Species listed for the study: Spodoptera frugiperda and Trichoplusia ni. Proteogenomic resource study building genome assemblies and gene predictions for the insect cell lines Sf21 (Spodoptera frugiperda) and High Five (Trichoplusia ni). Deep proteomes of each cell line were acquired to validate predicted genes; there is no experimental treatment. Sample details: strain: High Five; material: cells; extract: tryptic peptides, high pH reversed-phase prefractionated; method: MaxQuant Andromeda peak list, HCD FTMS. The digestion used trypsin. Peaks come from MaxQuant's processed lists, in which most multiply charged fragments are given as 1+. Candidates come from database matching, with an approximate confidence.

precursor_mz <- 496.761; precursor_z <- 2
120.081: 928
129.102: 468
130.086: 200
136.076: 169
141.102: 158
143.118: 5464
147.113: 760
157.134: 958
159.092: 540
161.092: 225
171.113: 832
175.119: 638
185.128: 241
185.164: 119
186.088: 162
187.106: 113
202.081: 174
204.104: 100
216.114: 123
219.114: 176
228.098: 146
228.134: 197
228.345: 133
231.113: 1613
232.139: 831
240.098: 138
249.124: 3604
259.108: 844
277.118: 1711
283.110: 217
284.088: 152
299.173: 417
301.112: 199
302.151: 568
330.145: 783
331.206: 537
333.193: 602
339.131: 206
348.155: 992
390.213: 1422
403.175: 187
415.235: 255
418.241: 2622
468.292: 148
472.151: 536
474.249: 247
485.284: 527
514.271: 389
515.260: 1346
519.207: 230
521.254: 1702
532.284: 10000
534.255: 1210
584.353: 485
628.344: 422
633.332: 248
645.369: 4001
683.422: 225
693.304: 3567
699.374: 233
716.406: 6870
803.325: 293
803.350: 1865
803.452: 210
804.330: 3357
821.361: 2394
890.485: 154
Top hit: EFAINSVGR (99%)
Chemical formula: C43H69N13O14
Theoretical neutral mass: 991.5087 Da
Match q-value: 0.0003
Order taken from the database: E1-F2
Matched peaks:
120.08: F immonium
157.13: internal-AI-28
175.12: y1
185.13: internal-AI
187.11: internal-SV
202.08: internal-NS
219.11: internal-FA
228.13: internal-IN
232.14: y2
249.12: a2
259.11: b2-18
277.12: b2
299.17: internal-AIN
330.15: b3-18
331.21: y3
348.16: b3
418.24: y4
514.27: y5-18
515.26: y5-17
532.28: y5
628.34: y6-17
645.37: y6
699.37: y7-17
716.41: y7